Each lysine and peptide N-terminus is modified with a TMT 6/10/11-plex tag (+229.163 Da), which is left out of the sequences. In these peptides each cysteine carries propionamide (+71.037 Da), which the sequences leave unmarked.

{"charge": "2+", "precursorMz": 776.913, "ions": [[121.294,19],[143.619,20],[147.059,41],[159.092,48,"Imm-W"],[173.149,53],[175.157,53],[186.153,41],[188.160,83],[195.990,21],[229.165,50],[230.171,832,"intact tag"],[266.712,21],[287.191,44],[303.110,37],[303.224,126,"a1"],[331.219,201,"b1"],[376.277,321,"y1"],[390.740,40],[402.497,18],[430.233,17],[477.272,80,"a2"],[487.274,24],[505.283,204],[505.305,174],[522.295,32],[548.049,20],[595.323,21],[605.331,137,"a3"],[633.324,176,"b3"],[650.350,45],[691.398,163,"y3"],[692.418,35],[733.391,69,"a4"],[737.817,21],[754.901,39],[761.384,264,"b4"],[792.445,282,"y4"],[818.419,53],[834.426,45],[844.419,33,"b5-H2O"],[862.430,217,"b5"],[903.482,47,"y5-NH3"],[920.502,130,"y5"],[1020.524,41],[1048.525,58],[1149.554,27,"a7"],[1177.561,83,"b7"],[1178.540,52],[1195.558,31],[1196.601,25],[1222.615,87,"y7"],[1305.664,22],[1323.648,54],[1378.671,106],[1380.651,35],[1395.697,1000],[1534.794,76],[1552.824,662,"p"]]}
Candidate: TCQQTWEK
Confidence: 99%
Modified residues: only the fixed ones | Chemical formula: C62[13C]8H111N15[15N]2O20S | Calculated monoisotopic mass: 1551.8121 Da | Bond coverage: 5 of 7 | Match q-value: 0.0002 | Observed mass: 1551.811 Da | Residues whose order the peaks leave open: C2-Q3, W6-E7

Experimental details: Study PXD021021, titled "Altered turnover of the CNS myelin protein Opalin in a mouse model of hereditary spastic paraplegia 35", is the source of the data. The biological material was derived from Mus musculus. Sample details: material: brain myelin; mixed conditions: wild type and FA2H knockout at 6, 13 and 17 months. Protein cleavage by trypsin. Source instrument: LTQ Orbitrap Velos. Fragment peaks have been charge-reduced to 1+ wherever their charge could be determined.